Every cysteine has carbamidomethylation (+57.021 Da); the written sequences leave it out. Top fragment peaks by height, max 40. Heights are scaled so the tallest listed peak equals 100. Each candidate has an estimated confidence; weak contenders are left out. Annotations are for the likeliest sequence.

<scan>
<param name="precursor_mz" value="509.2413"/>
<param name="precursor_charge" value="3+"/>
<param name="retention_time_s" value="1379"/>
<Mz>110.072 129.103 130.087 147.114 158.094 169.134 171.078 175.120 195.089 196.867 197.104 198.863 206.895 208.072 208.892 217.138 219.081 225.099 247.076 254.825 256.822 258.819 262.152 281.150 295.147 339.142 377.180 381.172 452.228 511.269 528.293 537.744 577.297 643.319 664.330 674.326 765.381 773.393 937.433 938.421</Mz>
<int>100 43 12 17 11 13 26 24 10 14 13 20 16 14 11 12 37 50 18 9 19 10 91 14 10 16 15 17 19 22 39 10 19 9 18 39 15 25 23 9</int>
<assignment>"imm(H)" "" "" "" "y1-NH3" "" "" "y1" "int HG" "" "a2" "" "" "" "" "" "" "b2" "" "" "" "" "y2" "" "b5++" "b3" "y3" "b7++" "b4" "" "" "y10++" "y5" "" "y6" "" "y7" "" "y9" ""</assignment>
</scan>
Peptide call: SHNIHGDTSSLDSR [confident]
Modifications: none | Formula: C60H96N22O25 | Calculated mass: 1524.6917 Da | Mass error: +6.8 ppm | Explained intensity: 51% | Bonds covered: 10 of 13 | Organism: Candida albicans | Residues the ladder does not order: S1-H2, G6-D7, S10-L11

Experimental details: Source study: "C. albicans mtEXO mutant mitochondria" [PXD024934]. The material is from Candida albicans. Isolated mitochondria; filter-aided sample preparation with trypsin digestion on 30 kDa spin filters; LC-MS/MS on an LTQ Orbitrap Elite. Conditions of this sample: material: isolated mitochondria; extract: FASP trypsin digest. The digestion used trypsin. The spectra come from LTQ Orbitrap Elite, and fragmentation was by HCD.